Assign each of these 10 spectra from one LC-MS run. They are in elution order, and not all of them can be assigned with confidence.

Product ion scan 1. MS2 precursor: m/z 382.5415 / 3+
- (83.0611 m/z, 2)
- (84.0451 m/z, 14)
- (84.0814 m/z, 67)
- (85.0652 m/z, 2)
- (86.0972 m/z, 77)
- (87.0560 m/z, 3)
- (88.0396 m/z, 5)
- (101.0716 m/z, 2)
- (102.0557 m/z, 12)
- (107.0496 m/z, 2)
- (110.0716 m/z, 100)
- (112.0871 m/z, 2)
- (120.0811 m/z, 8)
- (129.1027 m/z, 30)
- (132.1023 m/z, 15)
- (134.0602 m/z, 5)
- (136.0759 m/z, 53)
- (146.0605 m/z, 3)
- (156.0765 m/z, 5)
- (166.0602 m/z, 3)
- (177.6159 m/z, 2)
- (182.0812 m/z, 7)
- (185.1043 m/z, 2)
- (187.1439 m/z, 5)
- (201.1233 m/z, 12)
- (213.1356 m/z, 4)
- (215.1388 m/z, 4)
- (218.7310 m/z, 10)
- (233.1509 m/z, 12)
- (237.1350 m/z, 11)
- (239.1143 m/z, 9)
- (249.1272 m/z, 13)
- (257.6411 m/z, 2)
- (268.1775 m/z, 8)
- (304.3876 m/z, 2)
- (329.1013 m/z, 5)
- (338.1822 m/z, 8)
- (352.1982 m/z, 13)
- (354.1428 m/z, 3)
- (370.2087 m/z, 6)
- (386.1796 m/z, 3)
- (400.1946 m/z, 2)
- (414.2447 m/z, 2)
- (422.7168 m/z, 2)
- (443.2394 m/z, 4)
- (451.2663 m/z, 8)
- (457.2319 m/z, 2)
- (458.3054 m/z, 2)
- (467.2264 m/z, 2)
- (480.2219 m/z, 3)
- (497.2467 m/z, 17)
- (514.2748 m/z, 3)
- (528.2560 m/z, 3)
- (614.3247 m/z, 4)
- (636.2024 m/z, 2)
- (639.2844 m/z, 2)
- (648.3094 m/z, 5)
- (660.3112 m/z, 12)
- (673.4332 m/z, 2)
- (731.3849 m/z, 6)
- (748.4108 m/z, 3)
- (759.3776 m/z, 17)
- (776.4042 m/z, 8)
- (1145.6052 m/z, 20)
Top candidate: THVIHSTHTL
Assignment confidence: 95%
Mass error: +3.3 ppm | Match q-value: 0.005 | Residues whose order the peaks leave open: T1-H2, H5-T7
Assignments:
110.07	H immonium
86.10	L/I immonium
1145.61	prec
132.10	y(1)
352.20	y(3)-H2O
233.15	y(2)
239.11	b(2)
338.18	b(3)
776.40	b(7)
451.27	b(4)
370.21	y(3)
215.14	y(2)-H2O
748.41	a(7)
457.23	b(8)++

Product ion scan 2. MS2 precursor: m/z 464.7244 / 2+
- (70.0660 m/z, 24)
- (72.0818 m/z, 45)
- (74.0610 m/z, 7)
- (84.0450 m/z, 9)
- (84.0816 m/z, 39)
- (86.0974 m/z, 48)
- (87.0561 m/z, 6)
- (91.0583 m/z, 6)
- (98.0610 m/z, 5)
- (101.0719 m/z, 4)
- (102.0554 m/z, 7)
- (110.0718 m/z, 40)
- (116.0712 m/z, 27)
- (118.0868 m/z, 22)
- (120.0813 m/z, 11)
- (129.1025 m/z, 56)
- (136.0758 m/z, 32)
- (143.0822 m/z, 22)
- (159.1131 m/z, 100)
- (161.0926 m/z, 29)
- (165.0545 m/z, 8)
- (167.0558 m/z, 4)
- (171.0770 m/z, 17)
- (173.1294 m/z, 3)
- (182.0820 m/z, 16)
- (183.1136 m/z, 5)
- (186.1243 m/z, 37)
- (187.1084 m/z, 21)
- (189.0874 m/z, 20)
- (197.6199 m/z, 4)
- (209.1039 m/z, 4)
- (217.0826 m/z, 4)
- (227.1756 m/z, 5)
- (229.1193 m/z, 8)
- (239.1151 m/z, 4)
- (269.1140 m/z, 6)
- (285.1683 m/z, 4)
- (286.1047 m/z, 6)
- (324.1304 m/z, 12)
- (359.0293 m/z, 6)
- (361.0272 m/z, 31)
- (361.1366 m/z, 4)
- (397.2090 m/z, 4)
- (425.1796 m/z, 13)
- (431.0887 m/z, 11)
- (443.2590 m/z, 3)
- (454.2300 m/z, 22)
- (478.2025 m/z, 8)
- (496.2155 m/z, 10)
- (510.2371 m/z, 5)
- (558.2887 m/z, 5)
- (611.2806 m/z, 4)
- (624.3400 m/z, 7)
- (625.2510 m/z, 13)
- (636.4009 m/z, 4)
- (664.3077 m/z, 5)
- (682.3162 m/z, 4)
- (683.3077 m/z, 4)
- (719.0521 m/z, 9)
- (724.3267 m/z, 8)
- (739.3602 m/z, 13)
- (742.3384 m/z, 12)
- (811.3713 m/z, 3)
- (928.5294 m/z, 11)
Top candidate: SVDAHTAEV
Assignment confidence: 85%
Mass error: +4.8 ppm | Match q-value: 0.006 | Residues whose order the peaks leave open: S1-V2, D3-H5
Assignments:
159.11	a(2)
72.08	V immonium
110.07	H immonium
118.09	y(1)
187.11	b(2)
425.18	int DAHT
742.34	y(7)
324.13	int DAH
84.05	E-H2O immonium
229.12	y(2)-H2O
724.33	y(7)-H2O
102.06	E immonium
74.06	T immonium
664.31	b(7)-H2O
510.24	b(5)
611.28	b(6)
682.32	b(7)

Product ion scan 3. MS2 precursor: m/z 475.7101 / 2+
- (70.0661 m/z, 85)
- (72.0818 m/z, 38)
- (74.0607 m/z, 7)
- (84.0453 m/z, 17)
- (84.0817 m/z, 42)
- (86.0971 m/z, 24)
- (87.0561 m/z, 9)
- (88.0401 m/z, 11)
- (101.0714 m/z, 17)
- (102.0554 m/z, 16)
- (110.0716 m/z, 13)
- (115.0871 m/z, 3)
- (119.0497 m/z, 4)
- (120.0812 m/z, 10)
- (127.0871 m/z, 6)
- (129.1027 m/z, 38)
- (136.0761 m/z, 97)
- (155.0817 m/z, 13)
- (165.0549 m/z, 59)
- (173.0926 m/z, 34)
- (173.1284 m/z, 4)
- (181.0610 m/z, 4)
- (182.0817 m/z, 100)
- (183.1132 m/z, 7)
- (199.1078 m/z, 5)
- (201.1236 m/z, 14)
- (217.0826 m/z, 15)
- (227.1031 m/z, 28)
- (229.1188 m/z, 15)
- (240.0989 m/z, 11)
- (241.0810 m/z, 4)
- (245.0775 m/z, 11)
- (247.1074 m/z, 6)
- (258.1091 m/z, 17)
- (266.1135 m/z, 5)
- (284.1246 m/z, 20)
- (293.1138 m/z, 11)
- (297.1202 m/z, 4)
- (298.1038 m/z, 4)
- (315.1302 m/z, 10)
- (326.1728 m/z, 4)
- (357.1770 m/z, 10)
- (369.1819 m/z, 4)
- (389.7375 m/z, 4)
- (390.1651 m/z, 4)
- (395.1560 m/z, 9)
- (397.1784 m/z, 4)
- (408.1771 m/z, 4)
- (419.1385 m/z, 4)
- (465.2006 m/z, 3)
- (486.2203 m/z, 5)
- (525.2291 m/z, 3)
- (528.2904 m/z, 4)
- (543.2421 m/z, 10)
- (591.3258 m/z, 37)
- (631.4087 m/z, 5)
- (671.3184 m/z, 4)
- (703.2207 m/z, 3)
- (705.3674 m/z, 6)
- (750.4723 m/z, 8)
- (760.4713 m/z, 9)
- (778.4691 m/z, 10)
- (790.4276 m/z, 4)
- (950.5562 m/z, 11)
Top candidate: VEQEGPEY
Assignment confidence: 80%
Assignments:
182.08	y(1)
136.08	Y immonium
70.07	P immonium
72.08	V immonium
284.12	int EGP
101.07	Q immonium
84.05	E-H2O immonium
102.06	E immonium
229.12	b(2)
201.12	a(2)
293.11	y(2)-H2O
543.24	b(5)
357.18	b(3)
315.13	int QEG
486.22	b(4)
266.11	int EGP-H2O
390.17	y(3)-H2O
408.18	y(3)
297.12	int QEG-H2O
465.20	y(4)
525.23	b(5)-H2O

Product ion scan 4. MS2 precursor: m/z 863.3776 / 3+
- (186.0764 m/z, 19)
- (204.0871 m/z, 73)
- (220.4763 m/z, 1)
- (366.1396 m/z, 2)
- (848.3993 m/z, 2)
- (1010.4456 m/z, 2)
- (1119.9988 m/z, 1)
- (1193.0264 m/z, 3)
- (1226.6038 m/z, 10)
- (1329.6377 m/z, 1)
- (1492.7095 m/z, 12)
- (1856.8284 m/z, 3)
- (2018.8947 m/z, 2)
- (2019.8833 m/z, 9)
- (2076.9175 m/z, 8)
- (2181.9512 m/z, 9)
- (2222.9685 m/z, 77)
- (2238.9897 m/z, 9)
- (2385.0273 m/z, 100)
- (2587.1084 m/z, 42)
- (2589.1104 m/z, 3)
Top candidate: no reliable match

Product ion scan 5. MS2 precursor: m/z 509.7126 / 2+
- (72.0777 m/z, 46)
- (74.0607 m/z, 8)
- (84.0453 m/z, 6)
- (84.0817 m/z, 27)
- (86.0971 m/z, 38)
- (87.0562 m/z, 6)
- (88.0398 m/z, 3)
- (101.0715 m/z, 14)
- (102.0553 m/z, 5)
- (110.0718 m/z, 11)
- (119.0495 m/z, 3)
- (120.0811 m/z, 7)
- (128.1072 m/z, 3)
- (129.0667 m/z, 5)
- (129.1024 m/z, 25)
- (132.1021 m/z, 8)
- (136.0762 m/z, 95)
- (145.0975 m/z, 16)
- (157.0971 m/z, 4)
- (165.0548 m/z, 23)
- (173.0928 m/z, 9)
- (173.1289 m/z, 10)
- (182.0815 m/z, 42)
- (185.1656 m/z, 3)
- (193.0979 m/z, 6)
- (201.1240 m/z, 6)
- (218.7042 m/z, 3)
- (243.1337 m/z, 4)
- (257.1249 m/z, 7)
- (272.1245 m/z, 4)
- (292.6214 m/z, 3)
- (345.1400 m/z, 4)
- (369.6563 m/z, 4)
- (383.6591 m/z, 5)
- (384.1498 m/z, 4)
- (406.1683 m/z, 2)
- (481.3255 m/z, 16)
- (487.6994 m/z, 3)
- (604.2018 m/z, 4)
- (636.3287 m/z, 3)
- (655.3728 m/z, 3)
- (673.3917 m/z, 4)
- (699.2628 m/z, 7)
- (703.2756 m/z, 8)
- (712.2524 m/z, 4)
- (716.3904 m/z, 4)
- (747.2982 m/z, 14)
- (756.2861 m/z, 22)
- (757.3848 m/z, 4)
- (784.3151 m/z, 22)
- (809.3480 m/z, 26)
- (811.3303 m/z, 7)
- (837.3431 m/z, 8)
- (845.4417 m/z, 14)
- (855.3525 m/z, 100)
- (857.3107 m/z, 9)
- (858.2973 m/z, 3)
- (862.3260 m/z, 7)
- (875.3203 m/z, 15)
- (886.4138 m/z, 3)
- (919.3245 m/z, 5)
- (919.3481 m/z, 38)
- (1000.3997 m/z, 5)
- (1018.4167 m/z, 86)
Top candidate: unassigned

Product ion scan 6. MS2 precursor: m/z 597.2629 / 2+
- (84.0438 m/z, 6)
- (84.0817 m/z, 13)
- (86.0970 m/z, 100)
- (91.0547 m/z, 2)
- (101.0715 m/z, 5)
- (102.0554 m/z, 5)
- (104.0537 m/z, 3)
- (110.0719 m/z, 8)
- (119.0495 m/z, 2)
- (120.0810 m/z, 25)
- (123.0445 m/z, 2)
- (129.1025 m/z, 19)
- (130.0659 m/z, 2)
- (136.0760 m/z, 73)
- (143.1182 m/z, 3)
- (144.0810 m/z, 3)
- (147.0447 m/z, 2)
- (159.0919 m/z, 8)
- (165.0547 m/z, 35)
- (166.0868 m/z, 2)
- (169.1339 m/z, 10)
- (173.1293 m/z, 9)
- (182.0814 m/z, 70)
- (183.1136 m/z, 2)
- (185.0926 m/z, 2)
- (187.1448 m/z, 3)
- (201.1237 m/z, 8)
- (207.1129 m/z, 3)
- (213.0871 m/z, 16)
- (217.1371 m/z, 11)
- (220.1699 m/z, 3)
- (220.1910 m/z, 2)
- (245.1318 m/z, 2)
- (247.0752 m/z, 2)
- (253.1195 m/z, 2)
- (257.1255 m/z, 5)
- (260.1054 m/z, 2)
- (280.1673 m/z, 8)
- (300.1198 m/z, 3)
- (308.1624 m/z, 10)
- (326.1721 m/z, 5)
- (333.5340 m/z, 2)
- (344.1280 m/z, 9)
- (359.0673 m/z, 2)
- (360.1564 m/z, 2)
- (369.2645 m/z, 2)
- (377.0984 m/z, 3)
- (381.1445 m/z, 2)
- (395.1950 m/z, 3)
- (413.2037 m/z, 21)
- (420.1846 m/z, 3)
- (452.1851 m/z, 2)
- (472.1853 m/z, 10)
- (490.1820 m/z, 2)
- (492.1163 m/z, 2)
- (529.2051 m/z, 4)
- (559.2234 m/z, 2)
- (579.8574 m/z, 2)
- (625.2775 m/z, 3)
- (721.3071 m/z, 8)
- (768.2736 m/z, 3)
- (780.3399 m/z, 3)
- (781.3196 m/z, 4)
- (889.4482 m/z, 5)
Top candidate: (pyro)-QTLSPDMQGAY
Assignment confidence: 90%
Mass error: +3.5 ppm | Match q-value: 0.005 | Residues whose order the peaks leave open: Q1-T2, P5-D6, M7-G9
Assignments:
86.10	L/I immonium
136.08	Y immonium
182.08	y(1)
413.20	b(4)
213.09	b(2)
308.16	b(3)-H2O
472.19	int PDMQ
344.13	int PDM
173.13	int LS-CO
201.12	int LS
84.04	a(1)
257.13	int QGA
326.17	b(3)
101.07	Q immonium
781.32	y(7)
529.21	int PDMQG
395.20	b(4)-H2O
625.28	b(6)
300.12	int SPD
104.05	M immonium
183.11	int LS-H2O
253.12	y(2)
185.09	a(2)
260.11	int MQ
247.08	int DM

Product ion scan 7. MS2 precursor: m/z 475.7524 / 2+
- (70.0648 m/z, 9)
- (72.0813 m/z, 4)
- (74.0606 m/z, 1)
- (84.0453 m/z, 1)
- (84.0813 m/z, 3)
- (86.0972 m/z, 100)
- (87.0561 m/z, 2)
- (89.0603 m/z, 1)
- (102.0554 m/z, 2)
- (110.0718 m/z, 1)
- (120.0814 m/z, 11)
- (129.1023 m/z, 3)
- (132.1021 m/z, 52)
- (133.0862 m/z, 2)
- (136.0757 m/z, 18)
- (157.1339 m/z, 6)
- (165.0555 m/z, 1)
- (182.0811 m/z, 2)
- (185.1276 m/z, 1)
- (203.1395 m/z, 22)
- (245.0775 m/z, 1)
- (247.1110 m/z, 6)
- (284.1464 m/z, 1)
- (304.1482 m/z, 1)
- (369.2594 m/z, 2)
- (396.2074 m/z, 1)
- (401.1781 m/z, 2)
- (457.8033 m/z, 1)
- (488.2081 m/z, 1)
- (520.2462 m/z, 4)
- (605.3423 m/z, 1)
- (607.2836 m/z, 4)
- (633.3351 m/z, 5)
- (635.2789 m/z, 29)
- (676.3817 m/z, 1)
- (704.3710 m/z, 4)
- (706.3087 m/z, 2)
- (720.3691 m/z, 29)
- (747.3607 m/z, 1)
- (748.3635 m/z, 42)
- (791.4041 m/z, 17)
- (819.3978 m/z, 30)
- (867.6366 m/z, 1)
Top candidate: DERSFLAL
Assignment confidence: 90%
Mass error: +3.5 ppm | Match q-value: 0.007 | Residues whose order the peaks leave open: D1-E2
Assignments:
86.10	L/I immonium
132.10	y(1)
748.36	b(6)
819.40	b(7)
635.28	b(5)
720.37	a(6)
203.14	y(2)
791.40	a(7)
120.08	F immonium
607.28	a(5)
401.18	b(3)
102.06	E immonium
245.08	b(2)
488.21	b(4)
185.13	y(2)-H2O
84.05	E-H2O immonium

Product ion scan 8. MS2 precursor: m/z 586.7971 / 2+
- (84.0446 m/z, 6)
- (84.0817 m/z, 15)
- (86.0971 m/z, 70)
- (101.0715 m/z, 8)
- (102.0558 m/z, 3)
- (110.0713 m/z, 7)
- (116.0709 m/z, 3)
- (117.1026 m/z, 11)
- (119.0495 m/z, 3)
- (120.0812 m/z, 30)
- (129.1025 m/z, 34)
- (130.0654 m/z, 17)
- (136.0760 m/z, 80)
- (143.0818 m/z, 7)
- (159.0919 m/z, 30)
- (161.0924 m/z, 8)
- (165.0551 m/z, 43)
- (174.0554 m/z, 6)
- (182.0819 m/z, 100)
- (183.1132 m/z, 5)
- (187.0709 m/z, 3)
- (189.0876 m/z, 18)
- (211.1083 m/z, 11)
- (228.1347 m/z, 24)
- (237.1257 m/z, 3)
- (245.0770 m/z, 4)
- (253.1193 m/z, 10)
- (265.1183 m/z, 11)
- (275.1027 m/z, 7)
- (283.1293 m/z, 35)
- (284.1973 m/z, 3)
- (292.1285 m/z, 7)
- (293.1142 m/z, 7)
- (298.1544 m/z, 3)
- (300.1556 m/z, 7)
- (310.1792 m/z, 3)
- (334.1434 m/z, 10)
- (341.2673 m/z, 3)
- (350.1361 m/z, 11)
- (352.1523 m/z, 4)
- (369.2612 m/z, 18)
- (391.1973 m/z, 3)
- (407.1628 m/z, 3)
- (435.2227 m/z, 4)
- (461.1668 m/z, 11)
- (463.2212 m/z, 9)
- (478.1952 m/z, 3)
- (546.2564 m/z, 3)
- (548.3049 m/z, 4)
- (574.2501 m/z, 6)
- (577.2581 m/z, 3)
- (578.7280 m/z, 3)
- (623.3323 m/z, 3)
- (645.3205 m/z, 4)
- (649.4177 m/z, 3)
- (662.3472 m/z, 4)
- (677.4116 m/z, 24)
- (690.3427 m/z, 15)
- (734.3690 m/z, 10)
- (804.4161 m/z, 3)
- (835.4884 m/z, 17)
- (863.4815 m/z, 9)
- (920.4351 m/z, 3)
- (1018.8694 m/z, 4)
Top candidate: VQYEGLLSTY
Assignment confidence: 95%
Mass error: +3.0 ppm | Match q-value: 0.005 | Residues whose order the peaks leave open: V1-Q2, E4-G5, L7-S8
Assignments:
182.08	y(1)
136.08	Y immonium
86.10	L/I immonium
283.13	y(2)
228.13	b(2)
189.09	int ST
690.34	b(6)
350.14	int YEG
265.12	y(2)-H2O
211.11	b(2)-NH3
463.22	int YEGL
161.09	int ST-CO
101.07	Q immonium
292.13	int QY
293.11	int YE
300.16	int EGL
275.10	int YE-H2O
84.04	E-H2O immonium
352.15	y(3)-H2O
662.35	a(6)
391.20	b(3)
478.20	int QYEG
102.06	E immonium
284.20	int GLL
577.26	b(5)
187.07	int EG

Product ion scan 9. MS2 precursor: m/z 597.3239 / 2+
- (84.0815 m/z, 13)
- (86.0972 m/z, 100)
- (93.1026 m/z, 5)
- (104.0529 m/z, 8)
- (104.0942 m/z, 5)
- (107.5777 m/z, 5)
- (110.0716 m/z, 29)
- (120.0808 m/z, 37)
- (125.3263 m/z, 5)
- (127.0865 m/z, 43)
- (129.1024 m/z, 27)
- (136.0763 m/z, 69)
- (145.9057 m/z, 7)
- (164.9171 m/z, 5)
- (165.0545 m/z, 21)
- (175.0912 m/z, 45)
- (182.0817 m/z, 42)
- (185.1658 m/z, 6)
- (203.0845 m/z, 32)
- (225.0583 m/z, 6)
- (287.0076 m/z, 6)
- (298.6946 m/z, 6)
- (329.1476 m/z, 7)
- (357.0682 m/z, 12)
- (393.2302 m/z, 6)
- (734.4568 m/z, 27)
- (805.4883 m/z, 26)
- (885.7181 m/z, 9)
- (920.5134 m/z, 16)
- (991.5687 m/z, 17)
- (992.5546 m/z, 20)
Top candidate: AMADAGILRLY
Assignment confidence: 95%
Mass error: +4.9 ppm | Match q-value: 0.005 | Residues whose order the peaks leave open: A1-M2, G6-L10
Assignments:
86.10	L/I immonium
136.08	Y immonium
175.09	a(2)
182.08	y(1)
203.08	b(2)
734.46	y(6)
805.49	y(7)
991.57	y(9)
920.51	y(8)
104.05	M immonium

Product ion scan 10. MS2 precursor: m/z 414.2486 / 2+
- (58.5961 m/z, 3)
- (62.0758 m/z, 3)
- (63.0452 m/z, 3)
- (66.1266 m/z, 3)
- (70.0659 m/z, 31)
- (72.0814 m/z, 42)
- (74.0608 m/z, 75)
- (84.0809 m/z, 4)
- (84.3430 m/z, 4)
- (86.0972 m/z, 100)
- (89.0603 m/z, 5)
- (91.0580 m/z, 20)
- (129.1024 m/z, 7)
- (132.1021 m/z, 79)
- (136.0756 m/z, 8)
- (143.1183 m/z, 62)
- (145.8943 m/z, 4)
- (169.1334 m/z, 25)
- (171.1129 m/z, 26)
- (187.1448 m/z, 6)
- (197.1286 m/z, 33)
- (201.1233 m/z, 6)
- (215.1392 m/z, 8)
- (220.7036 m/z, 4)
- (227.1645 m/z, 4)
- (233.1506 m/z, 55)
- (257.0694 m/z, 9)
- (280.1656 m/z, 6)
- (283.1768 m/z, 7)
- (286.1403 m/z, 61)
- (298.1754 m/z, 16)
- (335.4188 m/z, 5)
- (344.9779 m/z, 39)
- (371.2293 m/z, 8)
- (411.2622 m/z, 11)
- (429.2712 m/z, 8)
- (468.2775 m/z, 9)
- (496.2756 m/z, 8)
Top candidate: AVDLPVTL
Assignment confidence: 90%
Mass error: +3.2 ppm | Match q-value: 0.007 | Residues whose order the peaks leave open: A1-V2
Assignments:
86.10	L/I immonium
132.10	y(1)
74.06	T immonium
143.12	a(2)
286.14	b(3)
233.15	y(2)
72.08	V immonium
197.13	int PV
70.07	P immonium
171.11	b(2)
169.13	int PV-CO
298.18	int PVT
411.26	y(4)-H2O
496.28	b(5)
215.14	y(2)-H2O
429.27	y(4)
280.17	int PVT-H2O
201.12	int VT

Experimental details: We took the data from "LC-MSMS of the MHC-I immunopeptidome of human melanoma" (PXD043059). The sample comes from Homo sapiens. Experimental condition: extract: MHC class I immunoprecipitated peptides. Which protease was used? None; the peptides were measured undigested. Instrument for these spectra: orbitrap.